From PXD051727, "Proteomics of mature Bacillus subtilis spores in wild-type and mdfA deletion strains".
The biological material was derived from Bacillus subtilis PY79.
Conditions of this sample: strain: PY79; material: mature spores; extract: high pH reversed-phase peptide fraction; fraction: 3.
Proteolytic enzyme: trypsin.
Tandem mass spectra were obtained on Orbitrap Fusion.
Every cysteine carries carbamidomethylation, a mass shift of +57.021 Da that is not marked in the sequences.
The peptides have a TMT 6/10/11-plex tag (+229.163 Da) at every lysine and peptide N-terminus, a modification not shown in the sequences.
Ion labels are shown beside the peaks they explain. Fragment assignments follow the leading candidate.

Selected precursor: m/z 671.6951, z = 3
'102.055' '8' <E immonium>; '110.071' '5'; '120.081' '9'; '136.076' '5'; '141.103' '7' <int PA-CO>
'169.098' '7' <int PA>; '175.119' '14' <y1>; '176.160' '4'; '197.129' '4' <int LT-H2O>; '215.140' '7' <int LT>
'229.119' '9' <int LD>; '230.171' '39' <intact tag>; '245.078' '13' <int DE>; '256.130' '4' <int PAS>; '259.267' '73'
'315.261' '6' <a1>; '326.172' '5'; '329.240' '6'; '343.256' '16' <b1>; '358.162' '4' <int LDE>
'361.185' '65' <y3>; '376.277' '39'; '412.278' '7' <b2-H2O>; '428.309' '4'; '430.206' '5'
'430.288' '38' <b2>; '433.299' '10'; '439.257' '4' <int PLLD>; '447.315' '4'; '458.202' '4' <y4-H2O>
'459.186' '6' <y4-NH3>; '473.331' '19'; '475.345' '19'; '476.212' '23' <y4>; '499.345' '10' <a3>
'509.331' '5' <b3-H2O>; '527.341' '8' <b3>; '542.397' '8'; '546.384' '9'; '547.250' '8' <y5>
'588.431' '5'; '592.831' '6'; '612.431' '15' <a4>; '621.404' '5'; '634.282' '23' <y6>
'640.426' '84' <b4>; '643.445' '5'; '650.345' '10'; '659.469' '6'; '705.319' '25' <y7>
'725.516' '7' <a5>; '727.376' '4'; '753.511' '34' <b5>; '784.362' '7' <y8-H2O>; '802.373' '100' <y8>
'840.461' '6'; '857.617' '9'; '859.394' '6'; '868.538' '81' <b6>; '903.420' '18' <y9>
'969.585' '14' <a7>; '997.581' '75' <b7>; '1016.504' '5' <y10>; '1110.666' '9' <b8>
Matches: {"LSPLLDELTPASAN[Deamidated]GER": "99%"}
Modified residues: deamidation on N14 | Molecular formula: C84[13C]4H146N21[15N]O31 | Precursor error: +0.3 ppm | Explained intensity: 74% | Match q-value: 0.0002 | Protein: Putative teichuronic acid biosynthesis glycosyltransferase TuaH (tuaH, O32267) | Protein positions: 91-107 | Protein's organism: Bacillus subtilis | Observed mass: 2012.063 Da